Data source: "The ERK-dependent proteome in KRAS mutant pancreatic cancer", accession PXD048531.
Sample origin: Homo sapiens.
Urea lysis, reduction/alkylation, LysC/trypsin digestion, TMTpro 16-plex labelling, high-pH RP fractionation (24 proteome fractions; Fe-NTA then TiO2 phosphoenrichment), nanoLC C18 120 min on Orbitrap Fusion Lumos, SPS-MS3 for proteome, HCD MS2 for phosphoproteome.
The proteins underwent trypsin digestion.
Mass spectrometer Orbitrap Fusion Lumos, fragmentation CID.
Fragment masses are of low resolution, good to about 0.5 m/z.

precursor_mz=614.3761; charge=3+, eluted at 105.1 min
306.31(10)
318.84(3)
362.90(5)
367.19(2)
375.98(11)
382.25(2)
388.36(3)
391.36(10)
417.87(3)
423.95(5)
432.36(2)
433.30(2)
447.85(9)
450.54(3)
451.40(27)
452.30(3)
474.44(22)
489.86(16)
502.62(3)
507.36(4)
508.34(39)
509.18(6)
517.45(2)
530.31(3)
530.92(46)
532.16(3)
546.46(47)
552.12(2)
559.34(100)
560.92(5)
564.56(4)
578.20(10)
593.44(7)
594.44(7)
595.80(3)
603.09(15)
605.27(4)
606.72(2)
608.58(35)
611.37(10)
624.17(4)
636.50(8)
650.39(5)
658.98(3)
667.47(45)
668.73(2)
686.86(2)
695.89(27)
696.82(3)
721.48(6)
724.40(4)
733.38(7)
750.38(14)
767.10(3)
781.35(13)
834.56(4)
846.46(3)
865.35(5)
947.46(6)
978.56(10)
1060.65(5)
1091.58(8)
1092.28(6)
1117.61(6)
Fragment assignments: y1 +K(tmtpro) 451.40; y2 +G 508.34; y3 +Q 636.50; y4 +N 750.38; y4²⁺ 375.98; y7²⁺ +GLI 517.45; y8²⁺ +S 560.92; b4 721.48; b6 +SG 865.35; b7 +L 978.56; b7²⁺ 489.86; b8 +I 1091.58; b8²⁺ 546.46; b10²⁺ +NQ 667.47; b11²⁺ +G 695.89; y4-NH3 733.38; y5-NH3 846.46; prec-H2O³⁺ 608.58; y1+i 452.30; y2+i 509.18
Rank 1: (tmtpro)-LGFVSGLINQGK(tmtpro) (99%)
Mods: a TMTpro tag on the N-terminus and a TMTpro tag on K12 | Formula: C72[13C]14H143N17[15N]4O22 | Theoretical neutral mass: 1840.1068 Da | Mass error: -0.2 ppm | Explained intensity: 47% | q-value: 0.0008 | Taxon: Homo sapiens | Observed mass: 1840.106 Da | Residues whose order the peaks leave open: L1-V4